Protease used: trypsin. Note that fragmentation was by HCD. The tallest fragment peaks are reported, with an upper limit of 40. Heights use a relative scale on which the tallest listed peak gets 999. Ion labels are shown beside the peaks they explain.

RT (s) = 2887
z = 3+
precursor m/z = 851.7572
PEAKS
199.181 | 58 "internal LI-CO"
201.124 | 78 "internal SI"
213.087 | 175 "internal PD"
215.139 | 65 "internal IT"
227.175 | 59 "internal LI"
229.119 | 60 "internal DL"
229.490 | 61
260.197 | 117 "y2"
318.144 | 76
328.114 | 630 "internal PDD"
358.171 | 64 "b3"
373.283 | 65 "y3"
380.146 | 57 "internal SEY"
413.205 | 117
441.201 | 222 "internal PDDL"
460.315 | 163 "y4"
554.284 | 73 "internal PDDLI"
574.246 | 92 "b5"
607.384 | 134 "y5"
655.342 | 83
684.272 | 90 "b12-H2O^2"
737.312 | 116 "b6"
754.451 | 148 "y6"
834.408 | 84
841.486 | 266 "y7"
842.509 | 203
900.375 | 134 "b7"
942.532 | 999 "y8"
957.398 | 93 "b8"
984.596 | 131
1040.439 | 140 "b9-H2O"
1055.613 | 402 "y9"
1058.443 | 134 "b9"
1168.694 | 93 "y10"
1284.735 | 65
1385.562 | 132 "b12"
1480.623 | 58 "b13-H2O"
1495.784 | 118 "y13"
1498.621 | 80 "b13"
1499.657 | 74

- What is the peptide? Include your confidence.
  DNKSEYYGTPDDLITSFFSIIK, probability 99%

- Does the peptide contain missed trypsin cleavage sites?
  Missed sites: 1, after K3.

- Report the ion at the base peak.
  For m/z 942.532, the assignment is y8: the last 8 residues (TSFFSIIK), charge 1+.